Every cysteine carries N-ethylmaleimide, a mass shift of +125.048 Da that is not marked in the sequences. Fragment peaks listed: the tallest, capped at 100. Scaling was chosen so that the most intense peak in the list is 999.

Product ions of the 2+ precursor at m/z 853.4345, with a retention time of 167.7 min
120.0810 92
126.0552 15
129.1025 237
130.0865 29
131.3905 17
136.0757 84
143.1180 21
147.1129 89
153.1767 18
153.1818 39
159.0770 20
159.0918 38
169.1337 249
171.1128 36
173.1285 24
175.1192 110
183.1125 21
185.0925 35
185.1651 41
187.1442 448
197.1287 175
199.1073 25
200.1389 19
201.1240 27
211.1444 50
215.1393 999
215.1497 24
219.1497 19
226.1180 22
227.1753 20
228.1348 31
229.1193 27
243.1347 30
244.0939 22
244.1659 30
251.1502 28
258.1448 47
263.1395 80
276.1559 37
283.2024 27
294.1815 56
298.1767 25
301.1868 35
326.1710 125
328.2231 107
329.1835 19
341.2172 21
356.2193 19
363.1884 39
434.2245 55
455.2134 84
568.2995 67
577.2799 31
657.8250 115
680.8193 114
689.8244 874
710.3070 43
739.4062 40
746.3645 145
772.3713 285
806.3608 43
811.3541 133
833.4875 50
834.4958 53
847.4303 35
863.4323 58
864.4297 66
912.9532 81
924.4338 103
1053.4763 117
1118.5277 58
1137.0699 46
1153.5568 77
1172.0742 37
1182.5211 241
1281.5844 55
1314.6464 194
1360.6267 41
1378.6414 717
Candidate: TLIPVEELTEM[Oxidation]ASEK 0.99
PTMs: oxidation on M11; Formula: C73H124N16O28S; Monoisotopic mass: 1704.8492 Da; Share of listed intensity explained: 72%; Cleavages seen: 12 of 14; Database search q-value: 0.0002; Measured neutral mass: 1704.854 Da; Order not fixed by the main ion series: T1-L2, E10-M11
Fragment matches:
mz,ion
147.11,y1
276.16,y2
363.19,y3
434.22,y4
710.31,y6
811.35,y7
924.43,y8
1053.48,y9
1182.52,y10
1281.58,y11
1378.64,y12
689.82,y12++
746.36,y13++
215.14,b2
328.22,b3
129.10,y1-H2O
130.09,y1-NH3
258.14,y2-H2O
1118.53,y10-CH4SO
1314.65,y12-CH4SO
1360.63,y12-H2O
657.83,y12-CH4SO++
680.82,y12-H2O++
197.13,b2-H2O
187.14,a2
159.08,internal AS
201.12,internal VE-CO
211.14,internal IP
227.18,internal LI
229.12,internal VE
243.13,internal EL
326.17,internal PVE
455.21,internal PVEE
568.30,internal PVEEL

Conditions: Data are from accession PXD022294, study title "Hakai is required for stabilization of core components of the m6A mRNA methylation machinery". In terms of species, the sample is from Drosophila melanogaster. Conditions of this sample: strain: S2R+; material: cells; genotype: control knockdown (lacZ dsRNA). Proteins were proteolysed with trypsin. For these measurements the instrument was Q Exactive Plus and fragmentation was done by HCD.